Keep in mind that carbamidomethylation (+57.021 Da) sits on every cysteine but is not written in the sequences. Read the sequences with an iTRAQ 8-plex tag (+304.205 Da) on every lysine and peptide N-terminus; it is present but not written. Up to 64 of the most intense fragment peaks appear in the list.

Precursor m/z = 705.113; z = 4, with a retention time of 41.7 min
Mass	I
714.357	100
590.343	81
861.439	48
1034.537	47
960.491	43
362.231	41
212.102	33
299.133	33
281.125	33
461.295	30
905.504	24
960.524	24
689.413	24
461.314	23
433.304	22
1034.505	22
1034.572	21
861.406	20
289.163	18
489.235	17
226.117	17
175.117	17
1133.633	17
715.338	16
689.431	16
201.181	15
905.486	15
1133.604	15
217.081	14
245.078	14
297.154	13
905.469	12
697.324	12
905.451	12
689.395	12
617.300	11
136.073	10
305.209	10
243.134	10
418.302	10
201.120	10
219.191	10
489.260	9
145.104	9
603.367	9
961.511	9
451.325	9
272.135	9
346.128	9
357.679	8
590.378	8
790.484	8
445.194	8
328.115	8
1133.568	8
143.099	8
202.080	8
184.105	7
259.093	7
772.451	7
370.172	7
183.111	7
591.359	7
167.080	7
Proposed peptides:
- GVEVTDEVIEAPNSIVFPQAENR, almost certain, 99%
PTMs: only the fixed ones
Chemical formula: C116[13C]7H197N32[15N]O42
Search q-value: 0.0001
Observed mass: 2816.423 Da
Order taken from the database: T5-D6, I9-I15, A20-E21
Fragment matches: y1 = 175.12, y2 = 289.16, y4 = 489.24, y5 = 617.30, y6 = 714.36, y6(2+) = 357.68, y7 = 861.41, y8 = 960.49, b1 = 362.23, b2 = 461.30, b3 = 590.34, b4 = 689.41, b6 = 905.49, b7 = 1034.54, b8 = 1133.60, y2-NH3 = 272.14, y6-NH3 = 697.32, b5-H2O = 772.45, a2 = 433.30, internal-NS = 202.08, internal-PN = 212.10, internal-TD = 217.08, internal-PQ = 226.12, internal-IE = 243.13, internal-DE = 245.08, internal-PNS-H2O = 281.13, internal-PQA = 297.15, internal-PNS = 299.13, internal-APNS = 370.17, internal-EVTD = 445.19

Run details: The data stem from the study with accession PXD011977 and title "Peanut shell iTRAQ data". The sample was sourced from Arachis hypogaea. Protease for the digest: trypsin. Source instrument: TripleTOF 5600.